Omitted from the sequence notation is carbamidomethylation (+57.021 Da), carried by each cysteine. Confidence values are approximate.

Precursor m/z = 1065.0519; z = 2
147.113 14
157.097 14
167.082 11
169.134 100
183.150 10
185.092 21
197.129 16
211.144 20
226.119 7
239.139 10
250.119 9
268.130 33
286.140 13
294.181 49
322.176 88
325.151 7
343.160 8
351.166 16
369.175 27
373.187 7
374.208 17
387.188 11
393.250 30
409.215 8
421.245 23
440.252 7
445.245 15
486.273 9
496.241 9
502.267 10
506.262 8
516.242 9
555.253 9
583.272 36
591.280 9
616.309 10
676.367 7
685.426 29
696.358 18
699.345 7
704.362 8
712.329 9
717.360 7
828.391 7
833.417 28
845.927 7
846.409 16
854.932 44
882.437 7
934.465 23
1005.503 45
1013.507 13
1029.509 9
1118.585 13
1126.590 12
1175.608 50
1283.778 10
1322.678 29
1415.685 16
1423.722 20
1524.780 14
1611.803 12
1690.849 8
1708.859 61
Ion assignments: 147.113 -> y1; 294.181 -> y2; 496.241 -> y4; 583.272 -> y5; 696.358 -> y6; 833.417 -> y7; 934.465 -> y8; 1005.503 -> y9; 1118.585 -> y10; 1175.608 -> y11; 1322.678 -> y12; 1423.722 -> y13; 1524.780 -> y14; 1611.803 -> y15; 1708.859 -> y16; 854.932 -> y16++; 322.176 -> b3; 421.245 -> b4; 1690.849 -> y16-H2O; 845.927 -> y16-H2O++; 197.129 -> a2; 393.250 -> a4; 157.097 -> internal PS-CO; 167.082 -> internal PS-H2O; 183.150 -> internal LP-CO; 185.092 -> internal PS; 211.144 -> internal LP; 268.130 -> internal PST-H2O; 286.140 -> internal PST; 387.188 -> internal PSTT; 591.280 -> internal PSTTFG
Peptide call: (pyro)-QLPVPSTTFGIATHISSDFK
Est. probability: 99%
Calculated monoisotopic mass: 2128.0841 Da
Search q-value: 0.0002
Stretches of unproven order: Q1-P3, S17-D18

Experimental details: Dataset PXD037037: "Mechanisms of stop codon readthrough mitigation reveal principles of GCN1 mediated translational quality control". Organisms in this study: Caenorhabditis elegans and Homo sapiens. Enzyme used for proteolysis: trypsin. Spectra were acquired by HCD fragmentation; the instrument was Q Exactive HF.